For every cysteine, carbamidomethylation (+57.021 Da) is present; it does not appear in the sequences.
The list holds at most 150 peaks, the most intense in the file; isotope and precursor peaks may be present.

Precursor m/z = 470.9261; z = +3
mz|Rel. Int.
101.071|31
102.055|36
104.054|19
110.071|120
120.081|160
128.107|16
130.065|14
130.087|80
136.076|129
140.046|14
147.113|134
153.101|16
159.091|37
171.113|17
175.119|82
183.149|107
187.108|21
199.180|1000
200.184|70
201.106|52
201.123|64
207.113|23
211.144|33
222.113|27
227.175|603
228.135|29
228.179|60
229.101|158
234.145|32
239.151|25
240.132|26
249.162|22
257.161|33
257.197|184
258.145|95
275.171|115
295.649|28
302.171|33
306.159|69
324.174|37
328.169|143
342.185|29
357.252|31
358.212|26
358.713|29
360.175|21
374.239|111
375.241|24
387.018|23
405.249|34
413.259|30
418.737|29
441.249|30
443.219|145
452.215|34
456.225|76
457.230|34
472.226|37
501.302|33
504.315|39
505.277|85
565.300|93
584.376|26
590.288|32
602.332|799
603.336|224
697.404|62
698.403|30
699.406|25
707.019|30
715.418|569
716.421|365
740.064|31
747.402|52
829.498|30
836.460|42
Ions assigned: 147.113 y1 +K | 234.145 y2 +S | 452.215 y4 +M(ox)A | 565.300 y5 +L | 405.249 b3 +KLY | 504.315 b4 +V | 747.402 b6 +QD | 130.087 y1-NH3 | 501.302 y5-CH4SO | 324.174 y6-NH3 2+ | 101.071 Imm-Q | 104.054 Imm-M | 136.076 Imm-Y
ID: KLYVQDVLM(ox)ASK
Confidence: strong, 90%
Elemental formula: C63H107N15O19S
Precursor error: -1.7 ppm
Intensity explained: 10%
Bond coverage: 7 of 11
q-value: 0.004
Precursor neutral mass: 1409.756 Da
Residues whose order the peaks leave open: K1-Y3, Q5-D6, M9-A10
Another precursor seems to contribute: LILPMVQK [z=2] - 227.175 b2 | 275.171 y2 | 374.239 y3 | 505.277 y4 | 602.332 y5 | 715.418 y6

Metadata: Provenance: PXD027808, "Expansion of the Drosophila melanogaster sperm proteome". The sample originates from Drosophila melanogaster. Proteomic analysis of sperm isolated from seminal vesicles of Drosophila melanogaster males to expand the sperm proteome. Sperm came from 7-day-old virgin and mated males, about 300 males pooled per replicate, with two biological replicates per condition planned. The sample: strain: w1118; material: sperm from seminal vesicles; time: 7 days old; medium: cornmeal medium. Digestion protease: trypsin. Mass spectrometer used: Q Exactive.